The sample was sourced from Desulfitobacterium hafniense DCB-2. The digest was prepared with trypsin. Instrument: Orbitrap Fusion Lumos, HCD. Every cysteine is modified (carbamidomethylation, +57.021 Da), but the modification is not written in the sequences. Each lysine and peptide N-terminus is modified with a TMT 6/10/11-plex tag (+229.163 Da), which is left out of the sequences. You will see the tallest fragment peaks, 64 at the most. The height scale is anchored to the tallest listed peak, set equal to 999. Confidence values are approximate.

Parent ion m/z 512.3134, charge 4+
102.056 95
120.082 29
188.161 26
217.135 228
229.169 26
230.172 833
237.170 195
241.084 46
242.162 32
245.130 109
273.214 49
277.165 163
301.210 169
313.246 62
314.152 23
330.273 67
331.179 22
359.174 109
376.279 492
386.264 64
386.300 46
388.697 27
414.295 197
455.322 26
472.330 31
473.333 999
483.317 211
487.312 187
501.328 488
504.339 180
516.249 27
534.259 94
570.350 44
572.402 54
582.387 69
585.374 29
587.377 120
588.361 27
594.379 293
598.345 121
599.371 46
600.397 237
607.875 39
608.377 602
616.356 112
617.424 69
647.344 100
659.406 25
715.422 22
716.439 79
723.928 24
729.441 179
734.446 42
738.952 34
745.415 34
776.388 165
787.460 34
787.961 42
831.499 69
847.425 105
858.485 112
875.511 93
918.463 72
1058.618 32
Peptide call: AISVEEKPFNPK 0.99
PTMs: only the fixed ones; Mass error: +5.6 ppm; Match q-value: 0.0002; Protein's organism: Desulfitobacterium hafniense; Residues whose order the peaks leave open: none
Assigned peaks:
immonium E: 102.056
immonium F: 120.082
internal PF-CO: 217.135
cleaved tag: 230.172
y(2)^2: 237.170
internal PF: 245.130
a(1): 273.214
b(1): 301.210
internal PFN: 359.174
y(1): 376.279
a(2): 386.300
b(2): 414.295
y(2)-H2O: 455.322
y(2): 473.333
b(3)-H2O: 483.317
internal EK: 487.312
b(3): 501.328
y(3)-NH3: 570.350
a(4): 572.402
b(4)-H2O: 582.387
y(3): 587.377
internal EEK-H2O: 598.345
b(7)-H2O^2: 599.371
b(4): 600.397
b(7)^2: 608.377
internal EEK: 616.356
y(7)^2: 659.406
internal VEEK: 715.422
y(4)-H2O: 716.439
y(8)^2: 723.928
b(5): 729.441
y(4): 734.446
b(10)^2: 787.460
b(10)^2+i: 787.961
y(5): 831.499
b(6): 858.485